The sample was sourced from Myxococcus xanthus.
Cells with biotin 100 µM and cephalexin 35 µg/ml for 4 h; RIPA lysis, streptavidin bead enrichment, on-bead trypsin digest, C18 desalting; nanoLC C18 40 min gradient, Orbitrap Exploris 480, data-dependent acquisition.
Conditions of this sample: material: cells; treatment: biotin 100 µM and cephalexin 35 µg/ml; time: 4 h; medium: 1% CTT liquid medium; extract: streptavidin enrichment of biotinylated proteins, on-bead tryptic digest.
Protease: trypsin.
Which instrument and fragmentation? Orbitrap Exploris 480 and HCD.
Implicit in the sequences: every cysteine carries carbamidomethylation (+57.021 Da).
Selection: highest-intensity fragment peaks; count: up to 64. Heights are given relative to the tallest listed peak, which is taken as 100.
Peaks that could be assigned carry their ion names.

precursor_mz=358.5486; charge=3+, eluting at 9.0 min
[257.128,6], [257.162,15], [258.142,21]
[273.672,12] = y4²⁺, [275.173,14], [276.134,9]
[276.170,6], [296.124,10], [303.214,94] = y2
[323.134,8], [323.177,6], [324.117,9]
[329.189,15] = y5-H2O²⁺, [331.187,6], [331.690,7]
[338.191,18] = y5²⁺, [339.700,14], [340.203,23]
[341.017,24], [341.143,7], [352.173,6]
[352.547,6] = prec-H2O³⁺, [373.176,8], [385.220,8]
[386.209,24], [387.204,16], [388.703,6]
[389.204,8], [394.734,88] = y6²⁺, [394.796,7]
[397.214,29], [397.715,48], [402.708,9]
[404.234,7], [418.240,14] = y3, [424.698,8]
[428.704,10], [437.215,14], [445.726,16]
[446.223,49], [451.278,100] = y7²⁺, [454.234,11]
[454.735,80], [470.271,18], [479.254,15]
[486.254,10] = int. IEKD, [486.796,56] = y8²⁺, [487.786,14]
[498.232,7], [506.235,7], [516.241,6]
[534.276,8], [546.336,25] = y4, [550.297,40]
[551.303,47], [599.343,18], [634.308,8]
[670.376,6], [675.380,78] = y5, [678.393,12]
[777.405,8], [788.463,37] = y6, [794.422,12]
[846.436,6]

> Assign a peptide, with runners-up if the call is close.
TAIIEKDKR [99%]

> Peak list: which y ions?
y2, y3, y4, y5, y6, y7 and y8.

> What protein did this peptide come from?
Dihydrolipoyl dehydrogenase (BHS09_20770, A0AAE6G222), residues 30 to 38 (other genes whose proteins hold it: 1).

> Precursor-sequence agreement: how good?
The error is -0.1 ppm, given a calculated m/z of 358.5486.

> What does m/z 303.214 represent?
The m/z 303.214 peak is y2, meaning the last 2 residues (KR), charge 1+.